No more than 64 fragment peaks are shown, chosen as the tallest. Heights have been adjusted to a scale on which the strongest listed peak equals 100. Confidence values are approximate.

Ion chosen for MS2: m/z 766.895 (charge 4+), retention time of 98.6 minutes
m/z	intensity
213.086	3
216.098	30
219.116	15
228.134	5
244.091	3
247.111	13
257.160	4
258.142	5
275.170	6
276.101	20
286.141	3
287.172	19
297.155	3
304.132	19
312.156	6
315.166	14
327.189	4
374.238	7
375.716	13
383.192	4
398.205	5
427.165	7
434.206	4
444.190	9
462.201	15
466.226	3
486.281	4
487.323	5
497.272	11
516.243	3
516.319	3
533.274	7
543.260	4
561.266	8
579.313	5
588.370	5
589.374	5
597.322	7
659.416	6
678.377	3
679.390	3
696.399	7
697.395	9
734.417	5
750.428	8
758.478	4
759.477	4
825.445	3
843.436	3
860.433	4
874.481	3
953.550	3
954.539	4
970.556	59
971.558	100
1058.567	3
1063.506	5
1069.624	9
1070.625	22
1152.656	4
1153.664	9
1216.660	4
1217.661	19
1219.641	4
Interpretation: (pyro)-QVLVHDGQVVNKGEM(ox)IVEGPADPHDILR
Reliability: toss-up, 60%
Runners-up: none
Observed mass: 3063.551 Da
Assignments:
ion	m/z
y5++	327.189
y6++	375.716
y4+	516.319
y6+	750.428
b8+	860.433
b10+	1058.567
Further peaks fit a co-eluting peptide: SAGVM(ox)VPDVATLVQK, 2+, precursor 765.91. Ions: b3+ 216.098, y2+ 275.170, b4+ 315.166, b5+ 462.201, y4+ 487.323, y5+ 588.370, y7+ 758.478, y9+ 970.556, y10+ 1069.624, y11+ 1216.660

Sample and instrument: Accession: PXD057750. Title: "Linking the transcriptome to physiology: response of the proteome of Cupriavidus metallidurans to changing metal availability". Taxon: Cupriavidus metallidurans CH34. Recorded for this sample: medium: Tris-buffered mineral salt medium with sodium gluconate. The enzyme used for digestion was trypsin. The instrument was Orbitrap Exploris 480, and the fragmentation method was HCD.